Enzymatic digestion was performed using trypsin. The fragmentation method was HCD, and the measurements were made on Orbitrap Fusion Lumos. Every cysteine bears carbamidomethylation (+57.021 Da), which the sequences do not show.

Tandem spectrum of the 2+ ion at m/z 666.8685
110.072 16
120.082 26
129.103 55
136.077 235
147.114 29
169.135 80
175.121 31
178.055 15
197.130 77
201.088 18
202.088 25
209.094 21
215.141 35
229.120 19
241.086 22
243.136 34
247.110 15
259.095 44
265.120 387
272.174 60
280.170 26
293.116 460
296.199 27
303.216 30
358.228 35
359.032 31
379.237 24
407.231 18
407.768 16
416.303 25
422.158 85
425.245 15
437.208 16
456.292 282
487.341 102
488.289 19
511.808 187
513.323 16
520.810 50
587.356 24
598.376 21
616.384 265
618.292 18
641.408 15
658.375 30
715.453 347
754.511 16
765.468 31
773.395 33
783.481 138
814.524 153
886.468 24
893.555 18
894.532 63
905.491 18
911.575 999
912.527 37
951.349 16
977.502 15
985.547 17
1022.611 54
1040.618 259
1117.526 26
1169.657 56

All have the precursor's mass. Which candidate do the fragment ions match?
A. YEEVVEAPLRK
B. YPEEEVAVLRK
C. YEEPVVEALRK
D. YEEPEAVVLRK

Pick C, YEEPVVEALRK. Matched b and y ion counts: 10 for A, 6 for B, 16 for C and 12 for D.

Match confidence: 0.99
What each peak is: y8 (911.575) | b2 (293.116) | a2 (265.120) | y6 (715.453) | y8 2+ (456.292) | y5 (616.384) | y9 (1040.618) | imm(Y) (136.077) | y9-H2O 2+ (511.808) | y7 (814.524) | y4 (487.341) | b3 (422.158) | internal-PV-CO (169.135) | internal-PV (197.130) | y10 (1169.657) | y1-H2O (129.103) | y9-H2O (1022.611) | y9 2+ (520.810) | internal-EE (259.095) | y6 2+ (358.228) | y2 (303.216) | y1 (147.114) | internal-PVV (296.199) | y3 (416.303) | internal-EE-H2O (241.086) | y5-H2O (598.376) | internal-VE (229.120) | b5 (618.292) | y8-H2O (893.555) | internal-EA (201.088) | y7 2+ (407.768) | internal-EPVV (425.245)